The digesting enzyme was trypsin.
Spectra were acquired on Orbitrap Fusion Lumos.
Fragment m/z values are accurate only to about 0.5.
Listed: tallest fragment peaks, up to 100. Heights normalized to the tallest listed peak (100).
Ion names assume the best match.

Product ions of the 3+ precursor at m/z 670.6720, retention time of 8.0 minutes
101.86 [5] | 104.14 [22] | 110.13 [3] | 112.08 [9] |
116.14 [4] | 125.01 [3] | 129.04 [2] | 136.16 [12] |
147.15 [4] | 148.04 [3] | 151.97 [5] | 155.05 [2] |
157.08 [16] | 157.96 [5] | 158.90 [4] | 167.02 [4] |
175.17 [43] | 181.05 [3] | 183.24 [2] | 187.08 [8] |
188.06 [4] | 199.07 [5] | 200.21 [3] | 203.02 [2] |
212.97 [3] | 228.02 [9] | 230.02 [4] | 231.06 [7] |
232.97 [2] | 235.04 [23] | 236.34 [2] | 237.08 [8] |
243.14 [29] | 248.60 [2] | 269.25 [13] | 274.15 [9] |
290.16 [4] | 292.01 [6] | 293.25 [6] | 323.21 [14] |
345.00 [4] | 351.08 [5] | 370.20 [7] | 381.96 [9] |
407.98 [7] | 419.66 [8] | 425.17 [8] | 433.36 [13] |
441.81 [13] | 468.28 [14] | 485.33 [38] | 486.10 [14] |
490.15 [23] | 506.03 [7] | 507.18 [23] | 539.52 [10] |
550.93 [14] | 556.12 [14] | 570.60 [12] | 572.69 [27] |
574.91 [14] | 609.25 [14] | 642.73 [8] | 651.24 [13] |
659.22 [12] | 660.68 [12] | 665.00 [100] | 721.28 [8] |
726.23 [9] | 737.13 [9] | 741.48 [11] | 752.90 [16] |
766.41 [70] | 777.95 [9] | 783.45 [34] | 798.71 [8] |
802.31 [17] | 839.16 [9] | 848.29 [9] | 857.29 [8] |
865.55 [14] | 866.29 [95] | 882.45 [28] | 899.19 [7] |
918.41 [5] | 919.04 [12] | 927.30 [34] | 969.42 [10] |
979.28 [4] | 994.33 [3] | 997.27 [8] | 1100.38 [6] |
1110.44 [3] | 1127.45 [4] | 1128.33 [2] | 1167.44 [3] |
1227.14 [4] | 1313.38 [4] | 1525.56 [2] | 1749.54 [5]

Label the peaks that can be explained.
104.14 -> imm. M, 129.04 -> a(1), 136.16 -> imm. Y, 157.08 -> y(1)-H2O, 175.17 -> y(1), 243.14 -> y(4)++, 370.20 -> y(3)-H2O, 441.81 -> y(9)++, 468.28 -> y(4)-NH3, 485.33 -> y(4), 490.15 -> b(9)-H2O++, 507.18 -> y(10)++, 572.69 -> y(11)++, 642.73 -> b(12)++, 651.24 -> y(6)-H2O, 665.00 -> precursor-H2O+++, 726.23 -> y(7), 737.13 -> b(7), 752.90 -> y(15)++, 766.41 -> y(8)-NH3, 783.45 -> y(8), 802.31 -> y(16)++, 848.29 -> b(8)-H2O, 865.55 -> y(9)-NH3, 866.29 -> b(8), 882.45 -> y(9), 927.30 -> y(18)++, 997.27 -> b(9), 1110.44 -> b(10)-H2O, 1525.56 -> b(15)

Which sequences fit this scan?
{"RSYVSSGEMMVGGLAPGRR": "high, 99%"}

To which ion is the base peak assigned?
m/z 665.00 represents precursor-H2O+++, namely the whole peptide after loss of water.

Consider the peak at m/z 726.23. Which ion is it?
That peak, m/z 726.23, is y(7): the last 7 residues (GLAPGRR), charge 1+.

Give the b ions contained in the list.
b7, b8, b9, b12 and b15.